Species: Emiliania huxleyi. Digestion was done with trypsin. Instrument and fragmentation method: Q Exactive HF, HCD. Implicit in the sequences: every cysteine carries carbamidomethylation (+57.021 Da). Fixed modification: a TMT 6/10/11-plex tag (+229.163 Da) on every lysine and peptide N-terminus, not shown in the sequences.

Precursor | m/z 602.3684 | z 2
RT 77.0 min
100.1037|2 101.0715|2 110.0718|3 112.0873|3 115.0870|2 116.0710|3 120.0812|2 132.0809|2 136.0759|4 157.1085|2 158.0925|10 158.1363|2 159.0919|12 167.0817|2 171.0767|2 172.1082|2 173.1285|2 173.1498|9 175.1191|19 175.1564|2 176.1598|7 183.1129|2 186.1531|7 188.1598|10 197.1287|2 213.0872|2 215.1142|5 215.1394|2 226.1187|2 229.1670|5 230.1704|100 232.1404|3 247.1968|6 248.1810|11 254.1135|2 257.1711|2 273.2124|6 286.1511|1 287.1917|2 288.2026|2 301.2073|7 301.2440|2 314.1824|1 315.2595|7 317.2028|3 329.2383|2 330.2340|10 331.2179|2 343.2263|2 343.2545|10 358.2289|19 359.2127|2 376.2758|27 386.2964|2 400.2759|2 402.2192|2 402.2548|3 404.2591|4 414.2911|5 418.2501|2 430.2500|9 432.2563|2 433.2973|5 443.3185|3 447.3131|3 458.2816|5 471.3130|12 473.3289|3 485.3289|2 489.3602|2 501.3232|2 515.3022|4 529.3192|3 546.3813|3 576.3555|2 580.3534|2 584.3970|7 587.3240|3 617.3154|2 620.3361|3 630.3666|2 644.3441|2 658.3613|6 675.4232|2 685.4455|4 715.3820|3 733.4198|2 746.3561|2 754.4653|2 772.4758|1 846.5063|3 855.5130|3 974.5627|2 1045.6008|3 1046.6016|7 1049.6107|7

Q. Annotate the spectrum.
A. y1+ +R at 175.1191 | y2+ +G at 232.1404 | y4+ +TV at 432.2563 | y6+ +TS at 620.3361 | y7+ +L at 733.4198 | y8+ +L at 846.5063 | b1+ +Q at 358.2289 | b2+ +L at 471.3130 | b3+ +L at 584.3970 | b4+ +T at 685.4455 | b5+ +S at 772.4758 | y1-H2O+ at 157.1085 | y1-NH3+ at 158.0925 | y2-NH3+ at 215.1142 | y3-NH3+ at 314.1824 | b5-H2O+ at 754.4653 | b6-H2O+ at 855.5130 | a1+ at 330.2340 | a2+ at 443.3185 | imm Q at 101.0715 | imm R-NH3 at 112.0873 | tag ion at 230.1704

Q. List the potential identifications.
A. QLLTSTVGR
Reliability: 99%

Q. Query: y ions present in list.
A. y1, y2, y4, y6, y7 and y8.

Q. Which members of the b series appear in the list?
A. b1, b2, b3, b4 and b5.